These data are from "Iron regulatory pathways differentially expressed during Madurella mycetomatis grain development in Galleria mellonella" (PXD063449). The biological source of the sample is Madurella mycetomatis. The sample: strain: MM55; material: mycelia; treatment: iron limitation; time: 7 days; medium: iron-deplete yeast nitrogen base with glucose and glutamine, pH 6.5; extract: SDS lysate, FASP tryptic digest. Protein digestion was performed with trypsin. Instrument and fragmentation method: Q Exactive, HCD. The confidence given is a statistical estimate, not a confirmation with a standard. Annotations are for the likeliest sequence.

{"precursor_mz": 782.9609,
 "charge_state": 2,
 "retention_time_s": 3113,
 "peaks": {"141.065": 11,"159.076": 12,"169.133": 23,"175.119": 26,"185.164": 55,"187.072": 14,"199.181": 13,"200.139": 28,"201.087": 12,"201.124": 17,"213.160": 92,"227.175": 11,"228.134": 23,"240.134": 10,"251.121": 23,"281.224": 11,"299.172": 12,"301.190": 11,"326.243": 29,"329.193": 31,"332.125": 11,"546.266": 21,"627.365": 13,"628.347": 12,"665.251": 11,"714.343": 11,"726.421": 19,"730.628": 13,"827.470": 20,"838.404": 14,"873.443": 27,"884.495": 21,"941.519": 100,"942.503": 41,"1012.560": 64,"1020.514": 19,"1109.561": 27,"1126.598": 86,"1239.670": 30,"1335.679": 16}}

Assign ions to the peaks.
141.065 = int(GT-H2O) | 159.076 = int(GT) | 175.119 = y1 | 185.164 = a2 | 199.181 = int(LL-CO) | 200.139 = int(LN-CO) | 201.124 = int(TV) | 213.160 = b2 | 227.175 = int(LL) | 228.134 = int(LN) | 299.172 = int(LNA) | 326.243 = b3 | 329.193 = y3 | 627.365 = y6 | 726.421 = y7 | 827.470 = y8 | 884.495 = y9 | 941.519 = y10 | 1012.560 = y11 | 1109.561 = y12-NH3 | 1126.598 = y12 | 1239.670 = y13

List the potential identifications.
* VLLLNAGGTVQAVGPR (0.99)

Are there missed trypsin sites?
No missed sites.

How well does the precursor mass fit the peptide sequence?
The computed m/z is 782.9621; the error is therefore -1.6 ppm.

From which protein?
Apoptosis-inducing factor 1 (MMYC01_208310, A0A175VVJ6), residues 32 to 47.

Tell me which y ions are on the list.
y1, y3, y6, y7, y8, y9, y10, y11, y12 and y13.